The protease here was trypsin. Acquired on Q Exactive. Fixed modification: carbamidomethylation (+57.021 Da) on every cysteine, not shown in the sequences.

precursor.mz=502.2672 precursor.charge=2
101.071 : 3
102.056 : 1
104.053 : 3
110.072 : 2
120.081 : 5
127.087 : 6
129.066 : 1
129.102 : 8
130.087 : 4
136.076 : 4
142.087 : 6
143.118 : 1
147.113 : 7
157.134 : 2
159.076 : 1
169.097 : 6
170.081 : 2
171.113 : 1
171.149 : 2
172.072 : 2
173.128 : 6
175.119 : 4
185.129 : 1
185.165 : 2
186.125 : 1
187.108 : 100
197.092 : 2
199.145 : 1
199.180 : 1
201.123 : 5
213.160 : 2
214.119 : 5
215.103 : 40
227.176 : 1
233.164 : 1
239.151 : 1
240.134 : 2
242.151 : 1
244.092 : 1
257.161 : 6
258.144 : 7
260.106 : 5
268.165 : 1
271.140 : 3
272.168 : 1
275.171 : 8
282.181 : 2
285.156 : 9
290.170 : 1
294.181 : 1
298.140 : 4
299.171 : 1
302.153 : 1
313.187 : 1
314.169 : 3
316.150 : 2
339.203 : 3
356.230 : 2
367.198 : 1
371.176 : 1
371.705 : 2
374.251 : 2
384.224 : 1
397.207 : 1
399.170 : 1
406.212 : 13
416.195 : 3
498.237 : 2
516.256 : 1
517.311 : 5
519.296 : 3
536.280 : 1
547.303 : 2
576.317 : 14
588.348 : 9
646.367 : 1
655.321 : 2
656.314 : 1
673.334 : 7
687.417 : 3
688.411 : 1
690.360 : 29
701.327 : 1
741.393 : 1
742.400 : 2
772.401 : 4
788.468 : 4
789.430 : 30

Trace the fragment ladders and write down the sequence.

With m/z 502.2672 and charge 2+, the precursor has a neutral mass of 1002.520 Da.

We read the y series from the C-terminus, starting from water plus a proton (19.018):
y1 147.113: +128.095 = K
y2 275.171: +128.058 = Q
y3 406.212: +131.041 = M
y4 519.296: +113.084 = L/I
y5 576.317: +57.021 = G
y6 690.360: +114.043 = N
y7 789.430: +99.070 = V
Remainder from the last y ion to MH+: 214.10 = a mass that would fit D + V

The b series is read from the N-terminus and starts from a proton (1.007):
b2 215.103: +214.096 = a mass that would fit D + V
b3 314.169: +99.066 = V

What the steps support is <gap 214.096>VNGLMQK; they leave the rest open. Leu and Ile weigh the same, so both are written L.

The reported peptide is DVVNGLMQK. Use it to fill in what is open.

The gap of 214.096 is DV, calculated 214.095.
Calculated mass 1002.517 Da; observed 1002.520 Da.

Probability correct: 0.99
Explained peaks:
  101.071 Imm-Q
  104.053 Imm-M
  129.102 y1-H2O+
  130.087 y1-NH3+
  143.118 GL-CO internal
  147.113 y1+
  171.113 GL internal
  171.149 VV-CO internal
  172.072 NG internal
  186.125 VN-CO internal
  187.108 a2+
  197.092 b2-H2O+
  199.145 VV internal
  214.119 VN internal
  215.103 b2+
  257.161 y2-H2O+
  258.144 y2-NH3+
  260.106 MQ internal
  271.140 VNG internal
  275.171 y2+
  285.156 NGL internal
  302.153 GLM internal
  313.187 VVN internal
  314.169 b3+
  384.224 VNGL internal
  406.212 y3+
  416.195 NGLM internal
  519.296 y4+
  576.317 y5+
  673.334 y6-NH3+
  690.360 y6+
  772.401 y7-NH3+
  789.430 y7+